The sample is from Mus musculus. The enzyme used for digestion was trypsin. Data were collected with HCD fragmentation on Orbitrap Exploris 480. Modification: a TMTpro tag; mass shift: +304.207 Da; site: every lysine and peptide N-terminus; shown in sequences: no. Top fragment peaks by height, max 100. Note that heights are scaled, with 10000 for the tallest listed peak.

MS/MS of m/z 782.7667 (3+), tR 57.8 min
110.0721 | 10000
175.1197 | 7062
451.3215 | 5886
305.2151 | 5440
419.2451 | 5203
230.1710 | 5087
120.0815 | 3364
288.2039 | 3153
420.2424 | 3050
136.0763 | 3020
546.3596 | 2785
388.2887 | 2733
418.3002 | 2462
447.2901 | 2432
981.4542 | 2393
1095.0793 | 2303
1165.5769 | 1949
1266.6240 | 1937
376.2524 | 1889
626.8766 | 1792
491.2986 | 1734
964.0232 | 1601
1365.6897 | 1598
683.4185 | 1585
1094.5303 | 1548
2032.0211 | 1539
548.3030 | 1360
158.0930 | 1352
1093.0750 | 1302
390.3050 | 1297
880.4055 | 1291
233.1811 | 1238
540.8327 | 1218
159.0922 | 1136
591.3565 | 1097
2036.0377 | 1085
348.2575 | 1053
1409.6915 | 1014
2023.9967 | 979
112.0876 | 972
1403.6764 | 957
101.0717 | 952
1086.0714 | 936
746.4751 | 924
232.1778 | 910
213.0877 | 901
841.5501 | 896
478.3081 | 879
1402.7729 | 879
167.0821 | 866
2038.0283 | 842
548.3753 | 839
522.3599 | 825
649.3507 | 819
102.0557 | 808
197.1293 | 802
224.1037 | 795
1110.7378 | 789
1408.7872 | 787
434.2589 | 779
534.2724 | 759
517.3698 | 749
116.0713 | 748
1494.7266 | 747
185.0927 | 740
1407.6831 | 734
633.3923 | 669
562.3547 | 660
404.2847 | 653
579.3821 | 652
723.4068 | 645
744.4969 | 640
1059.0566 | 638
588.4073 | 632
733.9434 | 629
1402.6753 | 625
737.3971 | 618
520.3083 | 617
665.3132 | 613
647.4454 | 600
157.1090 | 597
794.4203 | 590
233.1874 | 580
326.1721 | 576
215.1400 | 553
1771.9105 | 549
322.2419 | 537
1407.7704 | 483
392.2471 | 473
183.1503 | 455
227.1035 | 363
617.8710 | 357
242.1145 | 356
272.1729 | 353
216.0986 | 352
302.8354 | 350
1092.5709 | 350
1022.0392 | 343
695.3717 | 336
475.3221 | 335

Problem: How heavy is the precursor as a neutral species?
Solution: Subtract 1.00728 from the m/z and multiply the result by 3: 2345.278 Da.

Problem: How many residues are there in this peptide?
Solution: It contains 15 residues.

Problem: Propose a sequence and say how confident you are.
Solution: DKEVTALTSQMDMLR [0.99]

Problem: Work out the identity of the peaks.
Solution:
| m/z | ion |
|---|---|
| 175.1197 | y1 |
| 288.2039 | y2 |
| 419.2451 | y3 |
| 534.2724 | y4 |
| 665.3132 | y5 |
| 880.4055 | y7 |
| 981.4542 | y8 |
| 1094.5303 | y9 |
| 1165.5769 | y10 |
| 1266.6240 | y11 |
| 1365.6897 | y12 |
| 1494.7266 | y13 |
| 964.0232 | y14++ |
| 420.2424 | b1 |
| 491.2986 | b3++ |
| 540.8327 | b4++ |
| 591.3565 | b5++ |
| 626.8766 | b6++ |
| 683.4185 | b7++ |
| 733.9434 | b8++ |
| 157.1090 | y1-H2O |
| 158.0930 | y1-NH3 |
| 617.8710 | b6-H2O++ |
| 392.2471 | a1 |
| 101.0717 | immonium Q |
| 102.0557 | immonium E |
| 112.0876 | immonium R-NH3 |
| 305.2151 | intact tag |

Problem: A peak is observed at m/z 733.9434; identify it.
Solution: m/z: 733.9434 | Ion: b8++ | Description: the first 8 residues (DKEVTALT), charge 2+

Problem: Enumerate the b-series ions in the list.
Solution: b1, b3, b4, b5, b6, b7 and b8.